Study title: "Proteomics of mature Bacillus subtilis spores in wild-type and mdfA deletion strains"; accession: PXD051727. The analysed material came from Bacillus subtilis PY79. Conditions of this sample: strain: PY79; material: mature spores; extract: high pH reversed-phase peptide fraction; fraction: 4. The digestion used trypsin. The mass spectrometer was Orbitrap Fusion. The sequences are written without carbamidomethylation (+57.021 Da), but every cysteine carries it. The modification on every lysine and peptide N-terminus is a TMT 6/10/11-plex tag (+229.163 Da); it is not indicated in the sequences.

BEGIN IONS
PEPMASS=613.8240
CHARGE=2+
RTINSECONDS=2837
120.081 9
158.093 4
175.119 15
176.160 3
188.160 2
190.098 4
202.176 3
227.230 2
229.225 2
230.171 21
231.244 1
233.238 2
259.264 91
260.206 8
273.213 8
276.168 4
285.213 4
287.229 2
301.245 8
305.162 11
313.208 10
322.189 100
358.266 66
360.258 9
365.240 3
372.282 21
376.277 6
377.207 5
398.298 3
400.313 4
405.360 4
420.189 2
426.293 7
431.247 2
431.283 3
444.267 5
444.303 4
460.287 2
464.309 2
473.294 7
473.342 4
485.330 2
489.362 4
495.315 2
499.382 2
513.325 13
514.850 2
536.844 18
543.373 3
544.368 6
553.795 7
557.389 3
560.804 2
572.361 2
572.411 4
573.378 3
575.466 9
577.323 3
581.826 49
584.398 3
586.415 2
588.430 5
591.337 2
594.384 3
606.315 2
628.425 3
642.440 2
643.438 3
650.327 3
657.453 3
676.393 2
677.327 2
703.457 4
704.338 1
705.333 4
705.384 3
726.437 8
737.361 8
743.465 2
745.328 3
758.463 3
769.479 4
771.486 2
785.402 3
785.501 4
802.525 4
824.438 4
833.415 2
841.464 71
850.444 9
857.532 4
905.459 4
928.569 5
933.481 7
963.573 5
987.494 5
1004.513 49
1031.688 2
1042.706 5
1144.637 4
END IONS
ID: M(ox)ISVNDFR
Certainty: very high
PTMs: oxidation on M1
Error: +0.5 ppm
Share of listed intensity explained: 40%
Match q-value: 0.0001
Protein: Elongation factor P (efp, P49778)
Residues whose order the peaks leave open: N5-D6
Peaks accounted for: 322.189: y(2)+ | 841.464: b(6)-CH4SO+ | 581.826: prec-CH4SO++ | 230.171: tag ion | 175.119: y(1)+ | 513.325: b(3)-CH4SO+ | 305.162: y(2)-NH3+ | 120.081: F immonium | 850.444: y(7)+ | 737.361: y(6)+ | 726.437: b(5)-CH4SO+ | 426.293: b(2)-CH4SO+ | 377.207: b(1)+ | 158.093: y(1)-NH3+ | 905.459: b(6)+ | 650.327: y(5)+ | 577.323: b(3)+ | 676.393: b(4)+ | 833.415: y(7)-NH3+ | 420.189: y(3)-NH3+